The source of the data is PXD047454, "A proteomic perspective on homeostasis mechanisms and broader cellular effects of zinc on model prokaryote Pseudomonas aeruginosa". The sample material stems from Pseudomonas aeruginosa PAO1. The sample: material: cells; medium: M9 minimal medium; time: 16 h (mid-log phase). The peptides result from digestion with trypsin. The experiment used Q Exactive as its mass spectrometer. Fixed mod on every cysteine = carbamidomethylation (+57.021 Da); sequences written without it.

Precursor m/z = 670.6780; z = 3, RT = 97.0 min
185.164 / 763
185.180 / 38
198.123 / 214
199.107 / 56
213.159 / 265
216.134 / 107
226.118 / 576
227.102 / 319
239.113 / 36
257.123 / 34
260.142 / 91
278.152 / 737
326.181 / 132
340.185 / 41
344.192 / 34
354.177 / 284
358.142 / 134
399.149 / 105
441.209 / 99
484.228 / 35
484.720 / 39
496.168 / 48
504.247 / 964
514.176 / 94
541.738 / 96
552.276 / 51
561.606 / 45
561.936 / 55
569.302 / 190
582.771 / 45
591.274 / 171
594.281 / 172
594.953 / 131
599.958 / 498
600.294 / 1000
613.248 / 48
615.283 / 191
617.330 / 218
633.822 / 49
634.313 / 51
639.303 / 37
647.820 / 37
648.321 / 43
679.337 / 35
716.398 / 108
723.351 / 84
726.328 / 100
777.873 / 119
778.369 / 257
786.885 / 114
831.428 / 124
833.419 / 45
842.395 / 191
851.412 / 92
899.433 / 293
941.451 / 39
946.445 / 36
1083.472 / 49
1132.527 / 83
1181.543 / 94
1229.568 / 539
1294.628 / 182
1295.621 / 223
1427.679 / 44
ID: VLPQQSKPGEDDVLPEMK
Confidence: firm, 99%
Modified residues: none
Intensity explained: 86%
Backbone bonds with an ion: 11 of 17
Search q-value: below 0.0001
Organism: Pseudomonas aeruginosa
Peak labels: a2 at 185.164, PQ-CO internal at 198.123, PE-CO internal at 199.107, b2 at 213.159, SK internal at 216.134, PQ internal at 226.118, PE internal at 227.102, QQ internal at 257.123, y2-H2O at 260.142, y2 at 278.152, QSK-H2O internal at 326.181, LPE internal at 340.185, QSK internal at 344.192, PQQ internal at 354.177, PEM internal at 358.142, PGED internal at 399.149, PQQS internal at 441.209, y4 at 504.247, PGEDD internal at 514.176, PQQSK internal at 569.302, y16+++ at 599.958, y16+++ 13C at 600.294, PGEDDV internal at 613.248, y11++ at 615.283, y5 at 617.330, b12-NH3++ at 639.303, b12++ at 647.820, b12++ 13C at 648.321, y12++ at 679.337, y6 at 716.398, y14-H2O++ at 777.873, y14-NH3++ at 778.369, y14++ at 786.885, y7 at 831.428, y15-NH3++ at 842.395, y16++ at 899.433, y8 at 946.445, y10 at 1132.527, y11 at 1229.568, b12 at 1294.628, b12 13C at 1295.621, y13-NH3 at 1427.679